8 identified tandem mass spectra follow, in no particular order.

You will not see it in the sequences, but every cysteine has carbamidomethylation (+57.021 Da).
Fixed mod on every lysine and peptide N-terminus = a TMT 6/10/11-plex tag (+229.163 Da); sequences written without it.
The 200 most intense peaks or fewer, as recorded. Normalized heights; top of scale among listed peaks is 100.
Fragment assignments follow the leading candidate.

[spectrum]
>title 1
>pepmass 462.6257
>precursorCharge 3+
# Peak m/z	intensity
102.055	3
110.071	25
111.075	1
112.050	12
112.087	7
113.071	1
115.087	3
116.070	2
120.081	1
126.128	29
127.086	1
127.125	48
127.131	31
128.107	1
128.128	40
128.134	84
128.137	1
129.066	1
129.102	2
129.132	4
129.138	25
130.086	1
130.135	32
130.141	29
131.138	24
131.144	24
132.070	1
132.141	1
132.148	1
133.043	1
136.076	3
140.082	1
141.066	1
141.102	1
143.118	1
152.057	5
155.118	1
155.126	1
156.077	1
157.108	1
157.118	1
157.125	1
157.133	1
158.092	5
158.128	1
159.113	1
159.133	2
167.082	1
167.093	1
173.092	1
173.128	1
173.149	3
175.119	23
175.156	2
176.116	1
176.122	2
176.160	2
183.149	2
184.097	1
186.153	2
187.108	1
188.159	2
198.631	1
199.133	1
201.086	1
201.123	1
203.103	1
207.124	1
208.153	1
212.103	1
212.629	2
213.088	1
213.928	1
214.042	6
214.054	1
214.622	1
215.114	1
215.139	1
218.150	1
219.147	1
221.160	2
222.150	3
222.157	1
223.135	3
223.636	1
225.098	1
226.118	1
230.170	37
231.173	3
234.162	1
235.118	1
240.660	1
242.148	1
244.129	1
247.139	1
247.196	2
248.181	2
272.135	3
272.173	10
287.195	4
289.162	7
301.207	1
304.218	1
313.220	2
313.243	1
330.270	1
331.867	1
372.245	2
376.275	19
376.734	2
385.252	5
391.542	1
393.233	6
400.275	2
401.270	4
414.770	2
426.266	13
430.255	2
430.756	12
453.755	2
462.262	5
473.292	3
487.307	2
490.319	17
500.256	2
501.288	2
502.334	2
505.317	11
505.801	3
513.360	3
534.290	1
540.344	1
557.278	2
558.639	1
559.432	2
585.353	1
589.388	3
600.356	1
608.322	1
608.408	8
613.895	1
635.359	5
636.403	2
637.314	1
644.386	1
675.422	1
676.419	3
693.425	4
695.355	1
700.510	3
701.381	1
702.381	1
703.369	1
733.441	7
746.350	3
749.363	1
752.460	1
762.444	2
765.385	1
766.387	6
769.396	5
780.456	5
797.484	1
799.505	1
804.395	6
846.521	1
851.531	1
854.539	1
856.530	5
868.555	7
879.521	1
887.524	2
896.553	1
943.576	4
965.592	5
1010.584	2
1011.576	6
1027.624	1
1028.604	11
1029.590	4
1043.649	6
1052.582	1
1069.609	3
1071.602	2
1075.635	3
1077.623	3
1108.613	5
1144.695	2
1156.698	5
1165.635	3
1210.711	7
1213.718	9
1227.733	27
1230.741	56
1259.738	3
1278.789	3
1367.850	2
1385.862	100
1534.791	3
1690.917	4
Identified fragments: 376.275 -> y(1) +K; 490.319 -> y(2) +N; 589.388 -> y(3) +V; 676.419 -> y(4) +S; 733.441 -> y(5) +G; 846.521 -> y(6) +I; 943.576 -> y(7) +P; 287.195 -> b(1) +G; 222.150 -> b(2)^2+ +R; 540.344 -> b(3) +P; 797.484 -> b(6) +IGS; 896.553 -> b(7) +V; 1010.584 -> b(8) +N; 505.801 -> b(8)^2+; 473.292 -> y(2)-NH3; 426.266 -> b(2)-NH3; 636.403 -> b(4)-NH3; 693.425 -> b(5)-NH3; 780.456 -> b(6)-NH3; 879.521 -> b(7)-NH3; 868.555 -> a(7); 1385.862 -> p; 112.087 -> imm R-NH3; 230.170 -> whole tag; 126.128 -> reporter; 127.125 -> reporter; 127.131 -> reporter; 128.128 -> reporter; 128.134 -> reporter; 128.137 -> reporter; 129.132 -> reporter; 129.138 -> reporter; 130.135 -> reporter; 130.141 -> reporter; 131.138 -> reporter; 131.144 -> reporter; 132.141 -> reporter isotope; 132.148 -> reporter isotope; 231.173 -> whole tag isotope
Peptide candidates:
  GRPIGSVNK	0.90
Precursor error: -0.3 ppm; Bonds covered: 8 of 8; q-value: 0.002; Source protein: Transcription factor 20 (TCF20, Q9UGU0)

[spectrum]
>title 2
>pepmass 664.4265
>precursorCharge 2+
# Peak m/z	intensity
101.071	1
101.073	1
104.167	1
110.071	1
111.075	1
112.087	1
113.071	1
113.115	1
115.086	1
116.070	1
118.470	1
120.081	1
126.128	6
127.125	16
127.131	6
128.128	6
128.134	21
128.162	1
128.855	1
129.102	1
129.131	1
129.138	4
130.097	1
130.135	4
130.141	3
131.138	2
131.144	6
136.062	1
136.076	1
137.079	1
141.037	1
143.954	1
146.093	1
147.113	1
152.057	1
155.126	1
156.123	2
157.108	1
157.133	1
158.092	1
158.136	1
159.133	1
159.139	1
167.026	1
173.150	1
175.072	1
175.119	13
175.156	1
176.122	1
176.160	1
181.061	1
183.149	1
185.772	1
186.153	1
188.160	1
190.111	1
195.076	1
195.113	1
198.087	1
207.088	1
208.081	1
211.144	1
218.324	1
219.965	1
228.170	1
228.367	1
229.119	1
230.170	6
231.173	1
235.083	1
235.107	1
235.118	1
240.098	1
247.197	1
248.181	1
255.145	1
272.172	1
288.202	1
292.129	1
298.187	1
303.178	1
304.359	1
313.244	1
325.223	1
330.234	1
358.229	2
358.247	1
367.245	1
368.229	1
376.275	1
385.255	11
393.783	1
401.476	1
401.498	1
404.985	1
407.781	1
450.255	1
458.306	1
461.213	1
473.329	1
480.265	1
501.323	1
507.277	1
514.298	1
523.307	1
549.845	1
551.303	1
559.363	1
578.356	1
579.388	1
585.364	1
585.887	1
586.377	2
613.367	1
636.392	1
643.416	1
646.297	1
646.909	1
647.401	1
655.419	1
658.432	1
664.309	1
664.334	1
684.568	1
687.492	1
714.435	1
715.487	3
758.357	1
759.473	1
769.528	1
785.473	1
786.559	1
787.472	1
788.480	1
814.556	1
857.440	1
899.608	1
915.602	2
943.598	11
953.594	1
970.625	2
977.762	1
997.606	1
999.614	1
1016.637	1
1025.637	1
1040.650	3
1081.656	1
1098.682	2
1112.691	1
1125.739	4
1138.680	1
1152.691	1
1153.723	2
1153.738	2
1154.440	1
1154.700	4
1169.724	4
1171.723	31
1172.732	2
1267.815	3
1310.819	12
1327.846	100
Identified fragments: 175.119 -> y(1) +R; 288.202 -> y(2) +L; 385.255 -> y(3) +P; 514.298 -> y(4) +E; 613.367 -> y(5) +V; 970.625 -> y(6) +K; 358.229 -> b(1) +Q; 715.487 -> b(2) +K; 814.556 -> b(3) +V; 943.598 -> b(4) +E; 1040.650 -> b(5) +P; 1153.738 -> b(6) +L; 157.108 -> y(1)-H2O; 158.092 -> y(1)-NH3; 367.245 -> y(3)-H2O; 368.229 -> y(3)-NH3; 953.594 -> y(6)-NH3; 330.234 -> a(1); 687.492 -> a(2); 786.559 -> a(3); 915.602 -> a(4); 1125.739 -> a(6); 655.419 -> p-H2O^2+; 1327.846 -> p; 586.377 -> internal KVE; 101.071 -> imm Q; 112.087 -> imm R-NH3; 230.170 -> whole tag; 126.128 -> reporter; 127.125 -> reporter; 127.131 -> reporter; 128.128 -> reporter; 128.134 -> reporter; 129.131 -> reporter; 129.138 -> reporter; 130.135 -> reporter; 130.141 -> reporter; 131.138 -> reporter; 131.144 -> reporter; 176.122 -> y(1) isotope; 231.173 -> whole tag isotope
Peptide candidates:
  QKVEPLR	0.99
Precursor error: -0.4 ppm; Bonds covered: 6 of 6; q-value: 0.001; Source protein: Apolipoprotein A-I (APOA1, P02647)

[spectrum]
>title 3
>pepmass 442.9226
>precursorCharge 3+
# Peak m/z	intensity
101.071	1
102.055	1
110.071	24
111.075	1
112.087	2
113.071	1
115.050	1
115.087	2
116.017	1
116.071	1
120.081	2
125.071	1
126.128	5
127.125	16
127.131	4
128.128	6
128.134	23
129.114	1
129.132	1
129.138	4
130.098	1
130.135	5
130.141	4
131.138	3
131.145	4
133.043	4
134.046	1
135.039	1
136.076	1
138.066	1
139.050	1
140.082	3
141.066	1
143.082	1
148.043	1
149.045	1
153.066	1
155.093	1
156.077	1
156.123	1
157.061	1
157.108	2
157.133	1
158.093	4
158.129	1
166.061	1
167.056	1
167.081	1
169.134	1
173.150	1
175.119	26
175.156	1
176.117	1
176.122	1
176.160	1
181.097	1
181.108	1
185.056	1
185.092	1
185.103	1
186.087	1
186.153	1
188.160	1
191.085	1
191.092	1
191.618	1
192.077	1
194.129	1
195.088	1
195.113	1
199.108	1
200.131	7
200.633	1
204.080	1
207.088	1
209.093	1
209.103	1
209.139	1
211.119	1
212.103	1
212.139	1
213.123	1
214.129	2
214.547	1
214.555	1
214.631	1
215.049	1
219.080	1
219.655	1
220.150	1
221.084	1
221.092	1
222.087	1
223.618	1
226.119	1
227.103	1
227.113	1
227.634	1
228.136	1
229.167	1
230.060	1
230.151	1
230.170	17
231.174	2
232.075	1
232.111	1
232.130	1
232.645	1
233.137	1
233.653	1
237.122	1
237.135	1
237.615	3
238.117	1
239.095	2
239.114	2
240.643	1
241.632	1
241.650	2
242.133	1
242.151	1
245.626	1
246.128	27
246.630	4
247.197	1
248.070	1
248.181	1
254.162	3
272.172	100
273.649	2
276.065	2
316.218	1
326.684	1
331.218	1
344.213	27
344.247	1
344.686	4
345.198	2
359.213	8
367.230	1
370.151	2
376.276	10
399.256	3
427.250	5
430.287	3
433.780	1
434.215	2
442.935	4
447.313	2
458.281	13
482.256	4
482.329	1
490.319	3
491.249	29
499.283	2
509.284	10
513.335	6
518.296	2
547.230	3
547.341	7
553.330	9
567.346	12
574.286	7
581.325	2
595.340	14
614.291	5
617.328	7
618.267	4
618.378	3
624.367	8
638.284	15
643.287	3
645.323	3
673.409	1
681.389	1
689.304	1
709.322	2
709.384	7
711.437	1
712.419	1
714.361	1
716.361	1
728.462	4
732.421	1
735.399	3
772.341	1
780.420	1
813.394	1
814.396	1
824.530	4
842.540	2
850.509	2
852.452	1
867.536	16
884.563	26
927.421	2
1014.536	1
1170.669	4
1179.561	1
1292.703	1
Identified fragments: 376.276 -> y(1) +K; 490.319 -> y(2) +N; 547.341 -> y(3) +G; 618.378 -> y(4) +A; 732.421 -> y(5) +N; 359.213 -> b(1) +E; 458.281 -> b(2) +V; 595.340 -> b(3) +H; 709.384 -> b(4) +N; 780.420 -> b(5) +A; 852.452 -> y(6)-NH3; 331.218 -> a(1); 430.287 -> a(2); 567.346 -> a(3); 681.389 -> a(4); 102.055 -> imm E; 110.071 -> imm H; 230.170 -> whole tag; 126.128 -> reporter; 127.125 -> reporter; 127.131 -> reporter; 128.128 -> reporter; 128.134 -> reporter; 129.132 -> reporter; 129.138 -> reporter; 130.135 -> reporter; 130.141 -> reporter; 131.138 -> reporter; 131.145 -> reporter; 111.075 -> imm H isotope; 231.174 -> whole tag isotope
Peptide candidates:
  EVHNAGNK	0.99
Precursor error: +0.2 ppm; Bonds covered: 7 of 7; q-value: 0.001; Source protein: Rab GTPase-binding effector protein 1 (RABEP1, Q15276)

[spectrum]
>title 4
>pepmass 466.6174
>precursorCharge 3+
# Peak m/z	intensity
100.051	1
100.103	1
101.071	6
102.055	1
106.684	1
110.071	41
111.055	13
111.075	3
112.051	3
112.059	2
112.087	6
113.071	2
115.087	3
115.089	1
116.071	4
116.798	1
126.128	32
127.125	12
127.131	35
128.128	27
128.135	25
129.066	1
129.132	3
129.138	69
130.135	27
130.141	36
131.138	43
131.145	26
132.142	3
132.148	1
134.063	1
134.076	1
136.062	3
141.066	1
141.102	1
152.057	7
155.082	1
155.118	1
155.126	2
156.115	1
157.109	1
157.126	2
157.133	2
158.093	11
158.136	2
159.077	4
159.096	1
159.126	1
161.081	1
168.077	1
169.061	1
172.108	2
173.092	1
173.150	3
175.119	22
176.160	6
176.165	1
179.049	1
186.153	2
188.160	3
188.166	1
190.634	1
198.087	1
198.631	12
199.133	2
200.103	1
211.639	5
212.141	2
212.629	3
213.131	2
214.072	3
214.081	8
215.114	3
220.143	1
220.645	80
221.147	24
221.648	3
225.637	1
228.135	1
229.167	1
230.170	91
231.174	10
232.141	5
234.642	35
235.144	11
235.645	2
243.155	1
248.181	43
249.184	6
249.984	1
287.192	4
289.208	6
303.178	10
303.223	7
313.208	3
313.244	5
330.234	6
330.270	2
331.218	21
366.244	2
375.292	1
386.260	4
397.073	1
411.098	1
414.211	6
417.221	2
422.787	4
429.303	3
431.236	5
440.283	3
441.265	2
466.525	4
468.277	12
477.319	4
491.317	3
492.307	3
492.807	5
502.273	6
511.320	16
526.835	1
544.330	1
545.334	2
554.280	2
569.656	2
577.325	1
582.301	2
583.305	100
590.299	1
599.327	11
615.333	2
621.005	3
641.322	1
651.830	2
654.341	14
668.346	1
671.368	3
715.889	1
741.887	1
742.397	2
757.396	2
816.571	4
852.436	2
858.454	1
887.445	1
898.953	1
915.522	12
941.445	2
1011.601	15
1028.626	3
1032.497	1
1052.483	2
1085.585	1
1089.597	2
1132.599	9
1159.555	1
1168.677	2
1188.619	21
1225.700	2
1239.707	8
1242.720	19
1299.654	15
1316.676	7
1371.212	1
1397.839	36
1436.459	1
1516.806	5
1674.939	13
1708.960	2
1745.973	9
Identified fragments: 175.119 -> y(1) +R; 232.141 -> y(2) +G; 417.221 -> y(4) +AN; 554.280 -> y(5) +H; 366.244 -> b(3)^2+ +KGS; 422.787 -> b(4)^2+ +L; 491.317 -> b(5)^2+ +H; 526.835 -> b(6)^2+ +A; 157.109 -> y(1)-H2O; 158.093 -> y(1)-NH3; 215.114 -> y(2)-NH3; 1397.839 -> p; 110.071 -> imm H; 112.087 -> imm R-NH3; 230.170 -> whole tag; 126.128 -> reporter; 127.125 -> reporter; 127.131 -> reporter; 128.128 -> reporter; 128.135 -> reporter; 129.132 -> reporter; 129.138 -> reporter; 130.135 -> reporter; 130.141 -> reporter; 131.138 -> reporter; 131.145 -> reporter; 111.075 -> imm H isotope; 132.142 -> reporter isotope; 132.148 -> reporter isotope; 159.096 -> y(1)-NH3 isotope; 231.174 -> whole tag isotope
Peptide candidates:
  KGSLHANGR	0.90
Precursor error: -0.1 ppm; Bonds covered: 6 of 8; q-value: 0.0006; Source protein: Ceruloplasmin (CP, P00450)

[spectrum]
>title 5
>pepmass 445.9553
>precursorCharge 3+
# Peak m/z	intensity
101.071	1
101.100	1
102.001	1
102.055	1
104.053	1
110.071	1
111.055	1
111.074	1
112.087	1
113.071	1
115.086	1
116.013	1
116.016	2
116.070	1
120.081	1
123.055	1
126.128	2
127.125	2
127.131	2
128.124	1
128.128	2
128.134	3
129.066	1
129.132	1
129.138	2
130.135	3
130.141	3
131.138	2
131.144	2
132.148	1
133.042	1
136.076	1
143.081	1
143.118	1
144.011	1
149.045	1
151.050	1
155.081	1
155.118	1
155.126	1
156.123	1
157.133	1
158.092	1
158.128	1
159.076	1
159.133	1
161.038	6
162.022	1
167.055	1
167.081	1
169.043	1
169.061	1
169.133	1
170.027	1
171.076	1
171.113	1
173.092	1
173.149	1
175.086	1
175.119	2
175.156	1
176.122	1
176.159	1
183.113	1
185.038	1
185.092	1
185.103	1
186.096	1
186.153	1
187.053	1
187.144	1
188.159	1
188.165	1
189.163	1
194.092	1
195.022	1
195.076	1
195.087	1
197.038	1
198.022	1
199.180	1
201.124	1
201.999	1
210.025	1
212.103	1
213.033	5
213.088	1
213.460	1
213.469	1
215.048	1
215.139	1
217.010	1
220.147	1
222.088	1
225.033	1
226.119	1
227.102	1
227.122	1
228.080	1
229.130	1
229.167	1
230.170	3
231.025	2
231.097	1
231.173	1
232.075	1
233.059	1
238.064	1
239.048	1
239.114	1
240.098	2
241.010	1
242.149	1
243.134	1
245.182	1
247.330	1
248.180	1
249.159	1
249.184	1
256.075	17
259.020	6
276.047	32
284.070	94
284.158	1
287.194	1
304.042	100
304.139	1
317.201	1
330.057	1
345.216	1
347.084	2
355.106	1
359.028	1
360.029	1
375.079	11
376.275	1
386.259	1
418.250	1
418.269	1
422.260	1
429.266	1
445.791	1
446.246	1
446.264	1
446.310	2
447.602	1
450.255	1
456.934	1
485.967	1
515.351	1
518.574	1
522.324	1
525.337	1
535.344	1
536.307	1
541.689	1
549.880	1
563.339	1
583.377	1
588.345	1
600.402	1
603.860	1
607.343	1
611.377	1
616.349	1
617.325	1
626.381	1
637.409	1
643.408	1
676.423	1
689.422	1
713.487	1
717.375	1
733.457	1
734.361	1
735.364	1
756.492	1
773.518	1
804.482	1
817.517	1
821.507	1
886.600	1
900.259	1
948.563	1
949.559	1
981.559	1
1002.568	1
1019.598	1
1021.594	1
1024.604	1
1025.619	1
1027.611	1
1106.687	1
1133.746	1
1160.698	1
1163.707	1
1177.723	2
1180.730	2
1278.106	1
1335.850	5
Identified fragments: 175.119 -> y(1) +R; 773.518 -> y(4) +IQK; 886.600 -> y(5) +I; 525.337 -> y(6)^2+ +Y; 287.194 -> b(1) +G; 450.255 -> b(2) +Y; 563.339 -> b(3) +I; 676.423 -> b(4) +I; 804.482 -> b(5) +Q; 158.092 -> y(1)-NH3; 515.351 -> y(2)-NH3; 643.408 -> y(3)-NH3; 756.492 -> y(4)-NH3; 422.260 -> a(2); 535.344 -> a(3); 1335.850 -> p; 101.071 -> imm Q; 112.087 -> imm R-NH3; 136.076 -> imm Y; 230.170 -> whole tag; 126.128 -> reporter; 127.125 -> reporter; 127.131 -> reporter; 128.124 -> reporter; 128.128 -> reporter; 128.134 -> reporter; 129.132 -> reporter; 129.138 -> reporter; 130.135 -> reporter; 130.141 -> reporter; 131.138 -> reporter; 131.144 -> reporter; 132.148 -> reporter isotope; 176.122 -> y(1) isotope; 231.173 -> whole tag isotope
Peptide candidates:
  GYIIQKR	0.90
Precursor error: +0.1 ppm; Bonds covered: 6 of 6; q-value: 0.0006; Source protein: Ribosome quality control complex subunit NEMF (NEMF, O60524)

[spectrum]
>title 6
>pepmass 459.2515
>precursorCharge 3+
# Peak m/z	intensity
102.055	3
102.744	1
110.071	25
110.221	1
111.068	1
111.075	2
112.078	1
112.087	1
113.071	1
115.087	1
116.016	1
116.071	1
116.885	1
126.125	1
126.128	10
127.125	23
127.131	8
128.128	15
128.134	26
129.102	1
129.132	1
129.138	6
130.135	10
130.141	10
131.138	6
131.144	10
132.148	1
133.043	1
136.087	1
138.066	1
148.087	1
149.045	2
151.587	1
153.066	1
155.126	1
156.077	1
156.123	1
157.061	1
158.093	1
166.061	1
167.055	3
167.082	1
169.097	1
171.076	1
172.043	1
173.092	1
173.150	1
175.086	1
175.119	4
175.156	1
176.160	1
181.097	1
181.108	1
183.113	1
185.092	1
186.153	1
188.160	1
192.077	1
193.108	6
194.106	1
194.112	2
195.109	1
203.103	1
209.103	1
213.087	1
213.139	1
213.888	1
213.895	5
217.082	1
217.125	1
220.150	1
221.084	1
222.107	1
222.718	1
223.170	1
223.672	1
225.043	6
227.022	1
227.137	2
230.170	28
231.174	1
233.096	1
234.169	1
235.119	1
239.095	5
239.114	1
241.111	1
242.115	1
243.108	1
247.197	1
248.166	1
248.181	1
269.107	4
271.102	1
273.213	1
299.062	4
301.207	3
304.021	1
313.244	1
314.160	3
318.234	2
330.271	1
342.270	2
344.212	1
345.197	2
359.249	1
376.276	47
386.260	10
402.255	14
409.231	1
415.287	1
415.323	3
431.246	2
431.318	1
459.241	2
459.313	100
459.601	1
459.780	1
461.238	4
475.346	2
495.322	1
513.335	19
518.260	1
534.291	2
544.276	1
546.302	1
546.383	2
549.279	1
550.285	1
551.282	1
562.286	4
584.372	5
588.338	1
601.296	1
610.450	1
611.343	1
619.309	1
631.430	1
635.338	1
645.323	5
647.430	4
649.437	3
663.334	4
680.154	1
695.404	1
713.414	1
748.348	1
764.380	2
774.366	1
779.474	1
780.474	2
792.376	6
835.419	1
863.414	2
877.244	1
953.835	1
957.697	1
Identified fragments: 376.276 -> y(1) +K; 513.335 -> y(2) +H; 584.372 -> y(3) +A; 713.414 -> y(4) +E; 301.207 -> b(1) +A; 461.238 -> b(2) +C; 562.286 -> b(3) +T; 663.334 -> b(4) +T; 792.376 -> b(5) +E; 863.414 -> b(6) +A; 359.249 -> y(1)-NH3; 495.322 -> y(2)-H2O; 695.404 -> y(4)-H2O; 544.276 -> b(3)-H2O; 645.323 -> b(4)-H2O; 774.366 -> b(5)-H2O; 273.213 -> a(1); 534.291 -> a(3); 635.338 -> a(4); 764.380 -> a(5); 835.419 -> a(6); 181.108 -> internal AH-CO; 185.092 -> internal TT-H2O; 203.103 -> internal TT; 209.103 -> internal AH; 102.055 -> imm E; 110.071 -> imm H; 133.043 -> imm C(cam); 230.170 -> whole tag; 126.125 -> reporter; 126.128 -> reporter; 127.125 -> reporter; 127.131 -> reporter; 128.128 -> reporter; 128.134 -> reporter; 129.132 -> reporter; 129.138 -> reporter; 130.135 -> reporter; 130.141 -> reporter; 131.138 -> reporter; 131.144 -> reporter; 111.075 -> imm H isotope; 112.078 -> imm H 2nd isotope; 132.148 -> reporter isotope; 231.174 -> whole tag isotope
Peptide candidates:
  ACTTEAHK	0.99
Precursor error: -0.3 ppm; Bonds covered: 7 of 7; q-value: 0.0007; Source protein: Transcription initiation factor TFIID subunit 12 (TAF12, Q16514)

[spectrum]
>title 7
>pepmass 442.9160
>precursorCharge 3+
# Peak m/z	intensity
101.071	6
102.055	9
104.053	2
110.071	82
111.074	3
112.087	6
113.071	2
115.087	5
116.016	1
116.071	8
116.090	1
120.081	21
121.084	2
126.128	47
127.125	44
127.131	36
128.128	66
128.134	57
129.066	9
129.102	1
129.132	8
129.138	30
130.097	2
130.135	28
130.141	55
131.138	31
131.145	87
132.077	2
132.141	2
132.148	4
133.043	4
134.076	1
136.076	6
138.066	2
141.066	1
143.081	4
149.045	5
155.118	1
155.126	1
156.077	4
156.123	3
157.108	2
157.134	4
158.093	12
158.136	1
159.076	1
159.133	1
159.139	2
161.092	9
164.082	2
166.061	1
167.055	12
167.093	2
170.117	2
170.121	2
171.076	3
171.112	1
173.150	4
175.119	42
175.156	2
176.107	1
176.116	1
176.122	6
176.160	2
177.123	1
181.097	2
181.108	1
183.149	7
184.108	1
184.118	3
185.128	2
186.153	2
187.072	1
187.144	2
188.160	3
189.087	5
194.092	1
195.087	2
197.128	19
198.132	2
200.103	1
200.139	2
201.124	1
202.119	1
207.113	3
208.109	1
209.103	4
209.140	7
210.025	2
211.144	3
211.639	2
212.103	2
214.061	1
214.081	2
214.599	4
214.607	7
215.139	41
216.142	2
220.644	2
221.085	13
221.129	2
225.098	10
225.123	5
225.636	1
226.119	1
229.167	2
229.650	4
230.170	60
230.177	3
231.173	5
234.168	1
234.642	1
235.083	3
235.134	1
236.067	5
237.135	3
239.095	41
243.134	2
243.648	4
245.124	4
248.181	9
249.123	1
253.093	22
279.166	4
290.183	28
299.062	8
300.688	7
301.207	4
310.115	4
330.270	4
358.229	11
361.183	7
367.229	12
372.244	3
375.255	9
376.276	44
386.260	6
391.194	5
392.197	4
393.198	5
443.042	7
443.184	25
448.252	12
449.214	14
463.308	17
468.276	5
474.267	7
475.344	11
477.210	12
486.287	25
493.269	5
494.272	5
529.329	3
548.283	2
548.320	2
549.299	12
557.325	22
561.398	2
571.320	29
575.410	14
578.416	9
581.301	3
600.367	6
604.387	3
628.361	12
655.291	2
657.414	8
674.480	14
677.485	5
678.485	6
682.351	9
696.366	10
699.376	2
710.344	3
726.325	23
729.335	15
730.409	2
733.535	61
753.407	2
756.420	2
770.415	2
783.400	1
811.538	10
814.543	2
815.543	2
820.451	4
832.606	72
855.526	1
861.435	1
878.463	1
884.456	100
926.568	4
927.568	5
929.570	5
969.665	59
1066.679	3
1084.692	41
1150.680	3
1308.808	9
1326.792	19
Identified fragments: 175.119 -> y(1) +R; 361.183 -> y(3) +GE; 181.097 -> y(3)^2+; 474.267 -> y(4) +L; 571.320 -> y(5) +P; 699.376 -> y(6) +Q; 770.415 -> y(7) +A; 358.229 -> b(1) +Q; 486.287 -> b(2) +Q; 557.325 -> b(3) +A; 628.361 -> b(4) +A; 756.420 -> b(5) +Q; 157.108 -> y(1)-H2O; 158.093 -> y(1)-NH3; 682.351 -> y(6)-NH3; 468.276 -> b(2)-H2O; 529.329 -> a(3); 600.367 -> a(4); 101.071 -> imm Q; 102.055 -> imm E; 112.087 -> imm R-NH3; 230.170 -> whole tag; 126.128 -> reporter; 127.125 -> reporter; 127.131 -> reporter; 128.128 -> reporter; 128.134 -> reporter; 129.132 -> reporter; 129.138 -> reporter; 130.135 -> reporter; 130.141 -> reporter; 131.138 -> reporter; 131.145 -> reporter; 132.141 -> reporter isotope; 132.148 -> reporter isotope; 231.173 -> whole tag isotope
Peptide candidates:
  QQAAQPLGER	0.90
Precursor error: +0.5 ppm; Bonds covered: 8 of 9; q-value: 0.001; Source protein: Ethanolamine-phosphate cytidylyltransferase (PCYT2, Q99447)

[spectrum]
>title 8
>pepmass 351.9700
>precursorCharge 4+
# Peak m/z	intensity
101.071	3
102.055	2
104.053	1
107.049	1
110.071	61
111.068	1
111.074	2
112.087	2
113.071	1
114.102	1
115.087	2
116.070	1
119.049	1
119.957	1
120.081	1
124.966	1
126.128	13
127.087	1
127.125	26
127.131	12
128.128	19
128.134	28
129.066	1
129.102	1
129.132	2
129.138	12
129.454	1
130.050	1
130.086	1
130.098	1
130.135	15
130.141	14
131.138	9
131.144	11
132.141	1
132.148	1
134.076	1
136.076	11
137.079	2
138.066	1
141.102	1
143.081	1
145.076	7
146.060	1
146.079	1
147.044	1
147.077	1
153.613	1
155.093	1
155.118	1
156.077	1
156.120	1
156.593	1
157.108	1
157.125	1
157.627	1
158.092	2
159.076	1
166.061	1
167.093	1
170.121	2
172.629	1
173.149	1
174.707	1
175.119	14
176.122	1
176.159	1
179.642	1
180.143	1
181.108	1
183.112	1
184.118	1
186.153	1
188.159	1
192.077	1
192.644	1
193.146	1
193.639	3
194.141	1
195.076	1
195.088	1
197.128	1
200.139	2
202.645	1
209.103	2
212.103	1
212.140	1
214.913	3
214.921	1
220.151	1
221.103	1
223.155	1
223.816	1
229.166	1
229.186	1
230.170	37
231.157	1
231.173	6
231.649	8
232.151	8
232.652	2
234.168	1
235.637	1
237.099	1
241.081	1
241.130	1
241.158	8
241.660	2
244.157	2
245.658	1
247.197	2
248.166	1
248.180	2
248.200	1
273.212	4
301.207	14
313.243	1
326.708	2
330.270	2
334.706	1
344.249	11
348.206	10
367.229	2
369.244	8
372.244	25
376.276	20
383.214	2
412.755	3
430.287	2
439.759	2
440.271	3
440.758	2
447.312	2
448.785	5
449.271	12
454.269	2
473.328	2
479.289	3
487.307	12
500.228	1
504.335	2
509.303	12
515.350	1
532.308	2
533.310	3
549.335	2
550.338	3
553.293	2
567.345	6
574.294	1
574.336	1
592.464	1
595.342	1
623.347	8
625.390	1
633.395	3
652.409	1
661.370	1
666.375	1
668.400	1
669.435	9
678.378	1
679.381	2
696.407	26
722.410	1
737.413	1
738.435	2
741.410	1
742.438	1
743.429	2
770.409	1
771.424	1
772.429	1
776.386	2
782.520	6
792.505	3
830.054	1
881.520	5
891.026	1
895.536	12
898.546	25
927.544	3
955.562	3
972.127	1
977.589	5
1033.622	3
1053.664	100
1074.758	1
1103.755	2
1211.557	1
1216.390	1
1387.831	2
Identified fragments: 175.119 -> y(1) +R; 669.435 -> y(3) +HK; 223.816 -> y(3)^3+; 782.520 -> y(4) +I; 448.785 -> y(5)^2+ +N; 1033.622 -> y(6) +H; 301.207 -> b(1) +A; 372.244 -> b(2) +A; 509.303 -> b(3) +H; 623.347 -> b(4) +N; 157.108 -> y(1)-H2O; 158.092 -> y(1)-NH3; 515.350 -> y(2)-NH3; 652.409 -> y(3)-NH3; 326.708 -> y(3)-NH3^2+; 440.271 -> y(5)-NH3^2+; 273.212 -> a(1); 344.249 -> a(2); 110.071 -> imm H; 112.087 -> imm R-NH3; 230.170 -> whole tag; 126.128 -> reporter; 127.125 -> reporter; 127.131 -> reporter; 128.128 -> reporter; 128.134 -> reporter; 129.132 -> reporter; 129.138 -> reporter; 130.135 -> reporter; 130.141 -> reporter; 131.138 -> reporter; 131.144 -> reporter; 111.074 -> imm H isotope; 132.141 -> reporter isotope; 132.148 -> reporter isotope; 176.122 -> y(1) isotope; 231.173 -> whole tag isotope
Peptide candidates:
  AAHNIHKR	0.99
Precursor error: -0.5 ppm; Bonds covered: 6 of 7; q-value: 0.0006

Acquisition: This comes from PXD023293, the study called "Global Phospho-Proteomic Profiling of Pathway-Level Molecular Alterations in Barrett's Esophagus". The sample under study is from Homo sapiens. Proteins were subjected to digestion with trypsin. Instrument used: Q Exactive HF-X. These are deconvoluted peaks, so an ion of higher charge, the precursor included, can appear at its 1+ m/z.